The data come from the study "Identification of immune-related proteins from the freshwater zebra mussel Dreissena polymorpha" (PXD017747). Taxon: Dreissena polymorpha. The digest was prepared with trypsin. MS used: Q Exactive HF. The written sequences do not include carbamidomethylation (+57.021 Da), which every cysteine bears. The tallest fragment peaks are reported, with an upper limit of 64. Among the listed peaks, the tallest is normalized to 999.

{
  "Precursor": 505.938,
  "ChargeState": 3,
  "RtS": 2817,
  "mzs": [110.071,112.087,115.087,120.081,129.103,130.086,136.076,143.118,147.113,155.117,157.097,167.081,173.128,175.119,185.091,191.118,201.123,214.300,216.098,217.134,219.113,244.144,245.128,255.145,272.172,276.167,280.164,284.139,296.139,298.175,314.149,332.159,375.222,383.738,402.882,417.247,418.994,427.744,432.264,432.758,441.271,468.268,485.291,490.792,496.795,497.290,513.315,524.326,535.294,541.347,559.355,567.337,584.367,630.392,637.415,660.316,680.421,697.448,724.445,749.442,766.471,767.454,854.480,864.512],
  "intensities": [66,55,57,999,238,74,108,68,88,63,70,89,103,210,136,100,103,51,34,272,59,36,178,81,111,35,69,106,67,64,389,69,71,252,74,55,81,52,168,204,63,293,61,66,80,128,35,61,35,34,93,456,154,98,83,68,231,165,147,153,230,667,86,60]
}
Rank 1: FADISQSHAGTLLR
Certainty: high
Mods: none; Chemical formula: C66H106N20O21; Calculated monoisotopic mass: 1514.7841 Da; Explained intensity: 32%; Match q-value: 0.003; Taxon: Dreissena polymorpha; Precursor neutral mass: 1514.792 Da
Fragment assignments:
mz,ion
120.081,imm(F)
767.454,y7
175.119,y1
749.442,y7-H2O
191.118,a2
630.392,y6
559.355,y5
854.480,y8
375.222,y7-H2O^2+
110.071,imm(H)
219.113,b2
112.087,imm(R-NH3)
427.744,y8^2+
535.294,y10^2+
541.347,y5-H2O